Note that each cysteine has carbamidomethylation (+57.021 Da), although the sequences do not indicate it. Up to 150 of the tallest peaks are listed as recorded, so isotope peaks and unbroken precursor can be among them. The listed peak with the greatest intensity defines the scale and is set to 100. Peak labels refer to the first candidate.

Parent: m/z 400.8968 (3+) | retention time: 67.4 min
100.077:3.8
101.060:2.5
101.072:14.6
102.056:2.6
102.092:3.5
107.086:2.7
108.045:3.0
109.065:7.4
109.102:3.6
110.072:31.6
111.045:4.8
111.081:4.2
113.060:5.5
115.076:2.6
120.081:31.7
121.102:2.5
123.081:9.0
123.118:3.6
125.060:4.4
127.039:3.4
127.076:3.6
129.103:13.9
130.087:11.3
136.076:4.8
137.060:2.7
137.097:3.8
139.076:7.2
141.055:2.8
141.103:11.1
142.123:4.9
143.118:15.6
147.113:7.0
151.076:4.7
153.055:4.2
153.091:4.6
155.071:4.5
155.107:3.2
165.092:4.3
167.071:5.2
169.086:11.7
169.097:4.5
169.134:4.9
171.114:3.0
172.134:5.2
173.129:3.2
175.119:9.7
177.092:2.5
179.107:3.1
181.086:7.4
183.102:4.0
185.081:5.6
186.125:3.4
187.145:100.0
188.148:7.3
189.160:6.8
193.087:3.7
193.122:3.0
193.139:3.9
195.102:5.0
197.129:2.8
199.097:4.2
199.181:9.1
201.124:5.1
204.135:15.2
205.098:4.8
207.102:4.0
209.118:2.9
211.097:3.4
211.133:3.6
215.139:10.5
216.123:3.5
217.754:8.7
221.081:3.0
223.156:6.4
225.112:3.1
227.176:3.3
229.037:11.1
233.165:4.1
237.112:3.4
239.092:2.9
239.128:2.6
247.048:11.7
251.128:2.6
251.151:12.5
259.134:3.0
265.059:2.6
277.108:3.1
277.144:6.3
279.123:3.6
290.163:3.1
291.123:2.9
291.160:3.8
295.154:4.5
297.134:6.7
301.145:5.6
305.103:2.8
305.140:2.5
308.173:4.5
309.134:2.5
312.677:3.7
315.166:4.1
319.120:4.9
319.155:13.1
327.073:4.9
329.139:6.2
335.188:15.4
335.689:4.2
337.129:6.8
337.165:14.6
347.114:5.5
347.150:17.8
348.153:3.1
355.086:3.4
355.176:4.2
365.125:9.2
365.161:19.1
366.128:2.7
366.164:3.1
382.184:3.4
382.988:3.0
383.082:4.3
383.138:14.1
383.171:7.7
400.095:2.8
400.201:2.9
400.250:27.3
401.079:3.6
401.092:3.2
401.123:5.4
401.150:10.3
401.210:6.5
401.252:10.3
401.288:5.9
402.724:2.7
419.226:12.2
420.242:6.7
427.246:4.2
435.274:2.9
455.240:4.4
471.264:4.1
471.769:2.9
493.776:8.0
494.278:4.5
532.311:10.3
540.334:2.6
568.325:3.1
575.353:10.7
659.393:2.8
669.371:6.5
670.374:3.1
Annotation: none made
Sequence: no peptide assigned
Precursor neutral mass: 1199.669 Da

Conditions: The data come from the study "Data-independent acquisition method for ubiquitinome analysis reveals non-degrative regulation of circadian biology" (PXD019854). organism=Homo sapiens. The sample: strain: U2OS; material: cells; treatment: MG132 (proteasome inhibitor); dose: 10 µM; time: 4 h; medium: DMEM with 10% fetal bovine serum; extract: diGly (K-ε-GG) antibody enrichment; fraction: pool P1. enzyme=trypsin. The mass spectrometer used was Q Exactive, with HCD as the fragmentation method.